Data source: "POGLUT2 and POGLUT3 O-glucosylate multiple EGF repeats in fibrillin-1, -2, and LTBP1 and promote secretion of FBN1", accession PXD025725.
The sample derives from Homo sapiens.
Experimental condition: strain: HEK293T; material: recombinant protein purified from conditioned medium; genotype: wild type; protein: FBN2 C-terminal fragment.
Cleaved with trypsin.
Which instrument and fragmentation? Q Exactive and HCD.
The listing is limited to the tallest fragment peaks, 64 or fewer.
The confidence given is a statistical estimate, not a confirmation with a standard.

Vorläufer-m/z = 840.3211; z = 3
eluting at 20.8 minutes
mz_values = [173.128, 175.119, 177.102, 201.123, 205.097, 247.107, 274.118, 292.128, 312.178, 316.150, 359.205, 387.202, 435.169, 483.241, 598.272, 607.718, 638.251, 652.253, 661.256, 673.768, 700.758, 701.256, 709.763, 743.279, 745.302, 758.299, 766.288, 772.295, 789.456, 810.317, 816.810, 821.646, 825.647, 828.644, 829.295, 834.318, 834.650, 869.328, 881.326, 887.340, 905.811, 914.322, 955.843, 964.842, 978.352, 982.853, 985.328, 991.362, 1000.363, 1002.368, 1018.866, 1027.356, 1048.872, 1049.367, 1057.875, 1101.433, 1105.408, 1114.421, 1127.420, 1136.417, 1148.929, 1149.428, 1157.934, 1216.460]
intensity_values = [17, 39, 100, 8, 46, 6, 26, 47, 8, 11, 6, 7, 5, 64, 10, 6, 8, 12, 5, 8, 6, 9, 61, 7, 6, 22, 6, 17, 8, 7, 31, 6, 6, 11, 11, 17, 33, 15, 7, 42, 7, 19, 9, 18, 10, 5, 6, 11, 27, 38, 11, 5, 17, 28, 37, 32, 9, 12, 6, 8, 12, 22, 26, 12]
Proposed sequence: GFSLDATGLNC(cam)EDVDEC(cam)DGNHR and a calcium ion in place of two protons (+37.947 Da), position not fixed by the fragments, 90%
Measured neutral mass: 2517.941 Da
Fragment annotation:
  173.128 int(SL-CO)
  175.119 y1
  177.102 a2
  201.123 int(SL)
  205.097 b2
  274.118 b3-H2O
  292.128 b3
  312.178 y2
  316.150 int(SLD)
  387.202 b4-H2O
  435.169 y7-H2O^2
  483.241 y4
  598.272 y5
  743.279 y19^3
  758.299 y6
  772.295 y20^3
  834.318 p-H2O^3
  834.650 p-NH3^3
  869.328 y7-H2O
  887.340 y7
  905.811 y15-NH3^2
  914.322 y15^2
  955.843 y16-H2O^2
  964.842 y16^2
  991.362 y17-H2O^2
  1000.363 y17^2
  1002.368 y8
  1048.872 y18-H2O^2
  1049.367 y18-NH3^2
  1057.875 y18^2
  1101.433 y9
  1105.408 y19-H2O^2
  1114.421 y19^2
  1148.929 y20-H2O^2
  1149.428 y20-NH3^2
  1157.934 y20^2
  1216.460 y10